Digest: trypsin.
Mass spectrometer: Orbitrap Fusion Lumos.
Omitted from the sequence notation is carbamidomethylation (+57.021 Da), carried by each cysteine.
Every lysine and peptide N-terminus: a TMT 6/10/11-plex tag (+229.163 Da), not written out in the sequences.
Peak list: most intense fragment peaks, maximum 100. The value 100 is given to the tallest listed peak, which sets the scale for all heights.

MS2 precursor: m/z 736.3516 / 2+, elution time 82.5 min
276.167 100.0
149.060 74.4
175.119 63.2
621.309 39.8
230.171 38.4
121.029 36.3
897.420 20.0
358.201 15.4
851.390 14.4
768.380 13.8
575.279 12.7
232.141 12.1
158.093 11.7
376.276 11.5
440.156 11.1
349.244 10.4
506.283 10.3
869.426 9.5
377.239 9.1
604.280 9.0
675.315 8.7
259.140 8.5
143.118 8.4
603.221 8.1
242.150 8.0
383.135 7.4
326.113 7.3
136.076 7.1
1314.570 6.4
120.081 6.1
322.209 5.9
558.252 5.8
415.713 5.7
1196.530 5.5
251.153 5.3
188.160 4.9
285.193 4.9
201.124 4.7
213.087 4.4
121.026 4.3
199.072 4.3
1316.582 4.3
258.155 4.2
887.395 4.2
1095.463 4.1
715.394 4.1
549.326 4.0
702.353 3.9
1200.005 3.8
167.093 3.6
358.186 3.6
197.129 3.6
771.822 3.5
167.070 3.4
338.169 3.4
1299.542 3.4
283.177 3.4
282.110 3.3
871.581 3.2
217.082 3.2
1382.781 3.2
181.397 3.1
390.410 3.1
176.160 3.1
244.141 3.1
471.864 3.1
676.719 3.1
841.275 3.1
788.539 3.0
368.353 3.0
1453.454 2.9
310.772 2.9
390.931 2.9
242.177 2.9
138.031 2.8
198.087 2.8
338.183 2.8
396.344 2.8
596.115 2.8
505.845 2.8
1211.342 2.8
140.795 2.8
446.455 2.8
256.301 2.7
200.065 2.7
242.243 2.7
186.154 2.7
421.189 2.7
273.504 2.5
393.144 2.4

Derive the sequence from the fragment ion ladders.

The 2+ precursor at m/z 736.3516 corresponds to a neutral mass of 1470.689 Da.

From a start of water plus a proton (19.018), the y ions read from the C-terminal end:
y1 175.119: +156.101 = R
y2 276.167: +101.048 = T
y? 575.279: +299.112 = residues not identified by this step
y? 851.390: +276.111 = a gap that could be E + F
y? 1095.463: +244.073 = a gap that could be D + E, or M(+15.99) + P
Beyond the last y ion, up to the whole peptide (MH+): 376.23 = F with the terminal +229.16

From a start of one proton (1.007), the b ions read from the N-terminal end:
b1 377.239: +376.232 = F with the terminal +229.16
b2 506.283: +129.044 = E
b3 621.309: +115.026 = D
b4 768.380: +147.071 = F
b5 897.420: +129.040 = E
b? 1196.530: +299.110 = residues not identified by this step
Delta mass, final b ion to full peptide (MH+ minus water): 257.16 = a gap that could be R + T

Reading, N- to C-terminus: FEDFE<gap 299.110>TR (unresolved stretches are given as masses).

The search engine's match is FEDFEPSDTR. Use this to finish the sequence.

299.110 = PSD (calculated 299.112)
The whole peptide comes to 1470.683 Da, against 1470.689 measured.

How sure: almost certain
Peak identities:
  120.081 Imm-F
  158.093 y1-17
  175.119 y1
  199.072 internal DT-18
  217.082 internal DT
  230.171 intact tag
  258.155 y2-18
  259.140 y2-17
  276.167 y2
  349.244 a1
  377.239 b1
  506.283 b2
  558.252 y5-17
  575.279 y5
  621.309 b3
  768.380 b4
  851.390 y7
  869.426 a5
  897.420 b5
  1095.463 y9
  1196.530 b8